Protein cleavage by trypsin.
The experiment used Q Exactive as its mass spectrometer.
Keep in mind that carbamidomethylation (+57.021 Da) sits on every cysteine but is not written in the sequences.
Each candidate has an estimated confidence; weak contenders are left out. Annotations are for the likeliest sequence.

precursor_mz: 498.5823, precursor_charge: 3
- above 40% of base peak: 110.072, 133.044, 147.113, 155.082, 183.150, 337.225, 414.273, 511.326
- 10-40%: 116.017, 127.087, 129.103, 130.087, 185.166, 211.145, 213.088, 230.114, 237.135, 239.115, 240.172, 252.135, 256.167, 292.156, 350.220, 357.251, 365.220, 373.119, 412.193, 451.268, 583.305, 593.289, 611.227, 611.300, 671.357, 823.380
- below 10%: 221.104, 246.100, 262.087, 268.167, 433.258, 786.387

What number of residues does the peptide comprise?
It contains 13 residues.

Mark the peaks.
110.072: imm H; 127.087: int PG-CO; 129.103: y1-H2O; 130.087: y1-NH3; 133.044: imm C(cam); 147.113: y1; 155.082: int PG; 183.150: int PI-CO; 185.166: a2; 211.145: int PI; 213.088: int PD; 221.104: int HT-H2O; 237.135: int VH; 239.115: int HT; 252.135: int PGP; 256.167: y5++; 262.087: int TC; 268.167: int GPI; 350.220: b3; 357.251: y3; 365.220: int PGPI; 373.119: int CPD; 412.193: b7++; 414.273: y4; 433.258: b4-H2O; 451.268: b4; 511.326: y5; 583.305: a5; 593.289: b5-H2O; 611.300: b5; 671.357: y6; 786.387: y7; 823.380: b7

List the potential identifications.
IVHTCPDCPGPIK (confidence 0.99)